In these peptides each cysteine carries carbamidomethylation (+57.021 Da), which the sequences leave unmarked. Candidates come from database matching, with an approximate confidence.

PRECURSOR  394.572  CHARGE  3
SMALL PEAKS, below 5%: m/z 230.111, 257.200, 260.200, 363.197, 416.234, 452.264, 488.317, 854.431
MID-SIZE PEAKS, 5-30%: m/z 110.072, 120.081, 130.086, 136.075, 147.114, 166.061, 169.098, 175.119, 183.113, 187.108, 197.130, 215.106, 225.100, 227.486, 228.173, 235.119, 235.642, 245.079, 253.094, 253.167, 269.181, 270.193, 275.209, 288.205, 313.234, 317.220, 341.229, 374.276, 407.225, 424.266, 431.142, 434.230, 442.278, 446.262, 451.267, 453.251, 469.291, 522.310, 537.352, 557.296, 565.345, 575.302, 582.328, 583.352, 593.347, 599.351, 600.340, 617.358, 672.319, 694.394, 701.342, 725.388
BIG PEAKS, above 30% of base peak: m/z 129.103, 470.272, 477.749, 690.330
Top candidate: LRAEIE(-h2o)NVKK (likely); or LRAE(-h2o)IENVKK (unlikely)
The site of the modification is ambiguous.
Fragment ions (first sequence): 129.103 = y1-H2O | 130.086 = y1-NH3 | 147.114 = y1 | 235.642 = b4++ | 253.167 = b2-NH3 | 270.193 = b2 | 275.209 = y2 | 313.234 = a3 | 341.229 = b3 | 374.276 = y3 | 442.278 = a4 | 452.264 = b4-H2O | 453.251 = b4-NH3 | 470.272 = b4 | 488.317 = y4 | 565.345 = b5-H2O | 582.328 = y5-NH3 | 583.352 = b5 | 599.351 = y5 | 694.394 = b6

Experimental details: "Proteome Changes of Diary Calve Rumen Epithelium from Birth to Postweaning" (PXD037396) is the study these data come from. This one is from Bos taurus. Sample conditions: strain: Holstein; material: rumen epithelium. Proteins were digested with trypsin. Precursors were fragmented using HCD; instrument: Q Exactive HF.